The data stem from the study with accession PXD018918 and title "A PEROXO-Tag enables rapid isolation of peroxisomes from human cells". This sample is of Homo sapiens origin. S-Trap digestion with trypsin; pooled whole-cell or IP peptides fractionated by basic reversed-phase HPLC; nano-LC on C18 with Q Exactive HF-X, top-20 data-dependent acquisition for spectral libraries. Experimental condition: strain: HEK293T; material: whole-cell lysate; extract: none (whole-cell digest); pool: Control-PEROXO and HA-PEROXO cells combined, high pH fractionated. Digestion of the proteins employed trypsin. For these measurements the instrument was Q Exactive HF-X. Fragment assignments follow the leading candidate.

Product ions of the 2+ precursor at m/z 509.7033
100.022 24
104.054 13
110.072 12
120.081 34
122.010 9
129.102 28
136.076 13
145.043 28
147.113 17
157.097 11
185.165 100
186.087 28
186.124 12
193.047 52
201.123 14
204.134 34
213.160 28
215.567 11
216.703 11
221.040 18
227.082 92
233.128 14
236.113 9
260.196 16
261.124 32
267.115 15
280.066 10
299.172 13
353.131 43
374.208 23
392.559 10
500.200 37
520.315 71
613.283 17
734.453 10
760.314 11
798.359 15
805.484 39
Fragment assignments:
120.081  Imm-F
129.102  y1-H2O+
147.113  y1+
186.124  y2-H2O+
193.047  a2+
204.134  y2+
221.040  b2+
299.172  internal GQI
353.131  y3+
500.200  y4+
613.283  y5+
798.359  y7+
Candidates:
1. AC[Methylthio]GQIFC[Methylthio]GK [99%]
Modified residues: methylthio (MMTS) blocking on C2 and methylthio (MMTS) blocking on C7
Formula: C41H67N11O11S4
Monoisotopic mass: 1017.3904 Da
Precursor error: +1.6 ppm
Bonds covered: 6 of 8
Taxon: Homo sapiens
Order taken from the database: A1-C2, G3-Q4